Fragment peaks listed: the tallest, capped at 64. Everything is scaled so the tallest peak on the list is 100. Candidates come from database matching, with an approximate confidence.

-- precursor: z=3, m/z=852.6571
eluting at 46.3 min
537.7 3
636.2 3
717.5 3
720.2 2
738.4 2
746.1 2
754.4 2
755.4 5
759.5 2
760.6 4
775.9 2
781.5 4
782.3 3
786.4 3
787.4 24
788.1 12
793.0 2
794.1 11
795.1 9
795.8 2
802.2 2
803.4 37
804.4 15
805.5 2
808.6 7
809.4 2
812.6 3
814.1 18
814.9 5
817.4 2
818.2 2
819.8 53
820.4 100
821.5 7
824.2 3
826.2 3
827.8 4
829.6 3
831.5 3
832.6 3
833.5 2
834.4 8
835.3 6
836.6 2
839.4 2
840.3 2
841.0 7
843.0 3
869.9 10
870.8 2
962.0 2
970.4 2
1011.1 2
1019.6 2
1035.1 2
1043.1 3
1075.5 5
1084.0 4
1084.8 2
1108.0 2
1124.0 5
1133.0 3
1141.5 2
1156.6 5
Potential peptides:
- YQEDS[Phospho]DPERS[Phospho]DYEEHQLQK, probable
- YQEDS[Phospho]DPERSDY[Phospho]EEHQLQK, unlikely
The site of the modification is ambiguous.
Mods: phosphorylation on S5 and phosphorylation on S10
Formula: C100H148N28O47P2
Monoisotopic mass: 2554.9527 Da
Precursor mass error: -1.3 ppm
Bond coverage: 1 of 18
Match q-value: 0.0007
Precursor neutral mass: 2554.949 Da
Annotation (first sequence): [(720.2, "b6-H3PO4"), (814.1, "b12-H2O(2+)"), (820.4, "precursor-H3PO4(3+)"), (869.9, "y13(2+)"), (1156.6, "b18-H3PO4(2+)")]

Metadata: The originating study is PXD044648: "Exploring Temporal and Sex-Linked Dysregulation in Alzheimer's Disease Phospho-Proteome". Sample: Mus musculus. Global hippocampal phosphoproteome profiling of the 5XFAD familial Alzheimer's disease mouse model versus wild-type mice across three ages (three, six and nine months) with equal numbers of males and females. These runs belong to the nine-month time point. Protease for the digest: trypsin. Spectra were acquired by CID fragmentation; the instrument was LTQ Orbitrap Elite. Fragment tolerance: 0.5 m/z.